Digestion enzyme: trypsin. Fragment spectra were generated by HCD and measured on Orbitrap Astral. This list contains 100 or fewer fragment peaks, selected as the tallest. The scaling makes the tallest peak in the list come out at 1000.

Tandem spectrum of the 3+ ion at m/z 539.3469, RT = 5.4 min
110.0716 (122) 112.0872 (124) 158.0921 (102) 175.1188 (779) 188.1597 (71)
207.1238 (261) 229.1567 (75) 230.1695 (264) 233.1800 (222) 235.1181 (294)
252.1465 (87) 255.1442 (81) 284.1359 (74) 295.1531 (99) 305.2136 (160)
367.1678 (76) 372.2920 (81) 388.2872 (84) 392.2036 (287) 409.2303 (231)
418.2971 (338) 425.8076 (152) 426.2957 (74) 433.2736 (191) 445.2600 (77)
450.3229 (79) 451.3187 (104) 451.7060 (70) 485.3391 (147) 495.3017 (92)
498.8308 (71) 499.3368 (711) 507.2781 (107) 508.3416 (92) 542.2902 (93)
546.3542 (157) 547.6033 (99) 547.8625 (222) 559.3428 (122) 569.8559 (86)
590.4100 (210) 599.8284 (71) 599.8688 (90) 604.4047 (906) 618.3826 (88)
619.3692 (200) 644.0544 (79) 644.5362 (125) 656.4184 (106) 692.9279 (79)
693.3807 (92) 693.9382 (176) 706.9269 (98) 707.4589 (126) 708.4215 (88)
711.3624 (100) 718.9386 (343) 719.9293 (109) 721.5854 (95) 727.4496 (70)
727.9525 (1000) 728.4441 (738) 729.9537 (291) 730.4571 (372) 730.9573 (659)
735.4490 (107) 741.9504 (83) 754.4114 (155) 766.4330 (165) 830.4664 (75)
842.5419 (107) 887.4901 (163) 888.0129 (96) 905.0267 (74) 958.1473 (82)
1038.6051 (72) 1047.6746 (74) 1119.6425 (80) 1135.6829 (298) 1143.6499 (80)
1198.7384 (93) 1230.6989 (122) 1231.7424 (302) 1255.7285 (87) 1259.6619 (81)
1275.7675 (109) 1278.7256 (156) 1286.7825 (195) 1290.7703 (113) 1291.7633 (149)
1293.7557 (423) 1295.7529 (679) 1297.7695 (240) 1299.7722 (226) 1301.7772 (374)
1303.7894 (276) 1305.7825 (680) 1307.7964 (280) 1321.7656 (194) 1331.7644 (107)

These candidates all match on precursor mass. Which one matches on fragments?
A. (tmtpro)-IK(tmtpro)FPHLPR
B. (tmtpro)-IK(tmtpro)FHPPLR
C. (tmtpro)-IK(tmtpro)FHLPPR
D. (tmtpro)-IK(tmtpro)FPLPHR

Chosen: D ((tmtpro)-IK(tmtpro)FPLPHR). Matches among the b and y ions: 9 for A, 8 for B, 8 for C and 11 for D.

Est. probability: 0.99
Interpreted peaks: 110.0716 imm. H, 112.0872 imm. R-NH3, 158.0921 y1-NH3, 175.1188 y1, 295.1531 y2-NH3, 305.2136 tag ion, 392.2036 y3-NH3, 409.2303 y3, 418.2971 b1, 425.8076 b2++, 499.3368 b3++, 547.8625 b4++, 599.8688 y7++, 604.4047 b5++, 619.3692 y5, 766.4330 y6, 1198.7384 y7